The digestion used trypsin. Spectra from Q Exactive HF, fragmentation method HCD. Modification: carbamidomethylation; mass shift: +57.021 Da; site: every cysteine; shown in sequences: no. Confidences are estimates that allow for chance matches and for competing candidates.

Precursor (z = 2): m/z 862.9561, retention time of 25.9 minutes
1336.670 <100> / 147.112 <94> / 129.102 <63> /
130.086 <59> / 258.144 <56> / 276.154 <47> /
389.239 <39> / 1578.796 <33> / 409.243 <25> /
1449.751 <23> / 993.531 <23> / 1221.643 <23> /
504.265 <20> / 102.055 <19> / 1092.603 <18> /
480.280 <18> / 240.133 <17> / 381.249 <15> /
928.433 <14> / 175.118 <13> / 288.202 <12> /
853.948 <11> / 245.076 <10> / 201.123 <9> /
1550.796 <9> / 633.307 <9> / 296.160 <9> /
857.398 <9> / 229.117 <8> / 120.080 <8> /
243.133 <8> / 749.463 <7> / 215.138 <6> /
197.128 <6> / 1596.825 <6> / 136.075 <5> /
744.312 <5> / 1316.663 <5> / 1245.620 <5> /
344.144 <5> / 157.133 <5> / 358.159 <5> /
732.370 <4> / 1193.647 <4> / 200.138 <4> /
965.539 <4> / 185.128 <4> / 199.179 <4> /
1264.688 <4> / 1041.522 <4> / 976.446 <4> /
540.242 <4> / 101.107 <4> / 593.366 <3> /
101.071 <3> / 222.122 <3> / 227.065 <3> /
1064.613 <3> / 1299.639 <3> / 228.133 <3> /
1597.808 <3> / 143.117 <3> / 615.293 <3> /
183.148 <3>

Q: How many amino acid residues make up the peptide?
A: Length: 15 residues.

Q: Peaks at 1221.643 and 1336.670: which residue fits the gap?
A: The interval measures 115.027 and matches aspartate (D), residue mass 115.027.

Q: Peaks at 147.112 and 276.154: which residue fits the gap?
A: The separation is 129.042, consistent with glutamate (E) at residue mass 129.043.

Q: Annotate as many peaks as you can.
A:
- y1, 147.112
- y2, 276.154
- y3, 389.239
- y4, 504.265
- y5, 633.307
- y6, 732.370
- y8, 976.446
- y10, 1245.620
- y11, 1316.663
- b3, 296.160
- b4, 409.243
- b5, 480.280
- b6, 593.366
- b7, 749.463
- b9, 993.531
- b10, 1092.603
- b11, 1221.643
- b12, 1336.670
- b13, 1449.751
- b14, 1578.796
- y1-18, 129.102
- y1-17, 130.086
- y2-18, 258.144
- y5-18, 615.293
- y11-17, 1299.639
- a2, 197.128
- a4, 381.249
- a9, 965.539
- a10, 1064.613
- a11, 1193.647
- a14, 1550.796
- precursor-18^2, 853.948
- int(IA-28), 157.133
- int(IA), 185.128
- int(EV-28), 201.123
- int(LE-28), 215.138
- int(DE-18), 227.065
- int(EV), 229.117
- int(LE), 243.133
- int(DE), 245.076
- int(DEV), 344.144
- int(EVE), 358.159
- immonium Q, 101.071
- immonium K, 101.107
- immonium E, 102.055

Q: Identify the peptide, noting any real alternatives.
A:
- [Gln->pyro-Glu]-QIALALRDEVEDLEK, confident

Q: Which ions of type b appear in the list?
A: b3, b4, b5, b6, b7, b9, b10, b11, b12, b13 and b14.

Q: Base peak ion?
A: m/z 1336.670 is due to b12, that is, the first 12 residues (QIALALRDEVED), charge 1+.